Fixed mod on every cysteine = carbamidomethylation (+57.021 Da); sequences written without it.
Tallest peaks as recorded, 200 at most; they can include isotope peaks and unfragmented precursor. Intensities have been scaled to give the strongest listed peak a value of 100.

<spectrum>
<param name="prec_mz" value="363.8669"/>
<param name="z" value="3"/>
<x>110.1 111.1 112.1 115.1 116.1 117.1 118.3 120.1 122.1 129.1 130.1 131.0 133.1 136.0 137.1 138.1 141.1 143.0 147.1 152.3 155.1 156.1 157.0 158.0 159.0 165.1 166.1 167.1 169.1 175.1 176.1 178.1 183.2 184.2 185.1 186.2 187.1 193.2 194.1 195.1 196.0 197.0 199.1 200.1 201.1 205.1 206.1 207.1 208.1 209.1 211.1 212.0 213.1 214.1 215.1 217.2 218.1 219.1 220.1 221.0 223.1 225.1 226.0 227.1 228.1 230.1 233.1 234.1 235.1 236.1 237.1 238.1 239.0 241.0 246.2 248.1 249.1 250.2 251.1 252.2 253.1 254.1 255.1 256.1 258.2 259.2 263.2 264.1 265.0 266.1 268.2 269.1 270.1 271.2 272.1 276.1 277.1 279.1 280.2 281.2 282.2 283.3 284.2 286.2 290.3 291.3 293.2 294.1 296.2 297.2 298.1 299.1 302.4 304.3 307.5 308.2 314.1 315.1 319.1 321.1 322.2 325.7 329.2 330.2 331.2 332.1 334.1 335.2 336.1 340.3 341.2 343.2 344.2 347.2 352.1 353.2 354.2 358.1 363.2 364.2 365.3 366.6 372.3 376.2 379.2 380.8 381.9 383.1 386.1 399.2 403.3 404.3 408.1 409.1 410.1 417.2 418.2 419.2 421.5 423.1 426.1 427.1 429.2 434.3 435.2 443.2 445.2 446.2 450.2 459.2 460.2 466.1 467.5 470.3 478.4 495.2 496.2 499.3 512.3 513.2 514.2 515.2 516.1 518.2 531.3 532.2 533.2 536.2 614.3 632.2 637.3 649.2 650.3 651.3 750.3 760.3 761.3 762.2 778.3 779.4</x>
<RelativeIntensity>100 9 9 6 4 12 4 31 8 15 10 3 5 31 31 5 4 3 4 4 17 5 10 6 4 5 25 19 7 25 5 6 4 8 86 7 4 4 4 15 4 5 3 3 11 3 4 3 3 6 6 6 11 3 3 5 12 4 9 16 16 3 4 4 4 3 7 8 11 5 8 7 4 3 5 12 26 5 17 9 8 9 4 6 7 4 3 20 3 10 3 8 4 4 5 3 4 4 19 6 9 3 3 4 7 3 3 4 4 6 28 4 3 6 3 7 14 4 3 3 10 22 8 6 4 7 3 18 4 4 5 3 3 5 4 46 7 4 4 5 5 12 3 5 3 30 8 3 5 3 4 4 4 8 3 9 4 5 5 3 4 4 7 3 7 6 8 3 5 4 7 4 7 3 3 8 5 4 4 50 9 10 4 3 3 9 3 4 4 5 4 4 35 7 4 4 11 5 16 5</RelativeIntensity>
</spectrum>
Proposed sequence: VLVQHCPAR[Label:13C(6)15N(4)] (confident, 99%)
Calculated monoisotopic mass: 1088.5789 Da | Error: +0.0 ppm | Bonds covered: 7 of 8 | Residues the ladder does not order: V1-L2
Marked peaks:
y1	185.1
y2	256.1
y3	353.2
y4	513.2
y5	650.3
y5^2	325.7
y6	778.3
b2	213.1
y3-H2O	335.2
b2-H2O	195.1
H immonium	110.1
y3 iso1	354.2
y4 iso1	514.2
y5 iso1	651.3
y6 iso1	779.4

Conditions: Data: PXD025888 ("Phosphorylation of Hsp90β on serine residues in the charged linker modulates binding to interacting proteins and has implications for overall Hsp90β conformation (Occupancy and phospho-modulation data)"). Source species: Homo sapiens. What were the spectra measured on? Orbitrap Fusion. Fragment masses are of low resolution, good to about 0.5 m/z.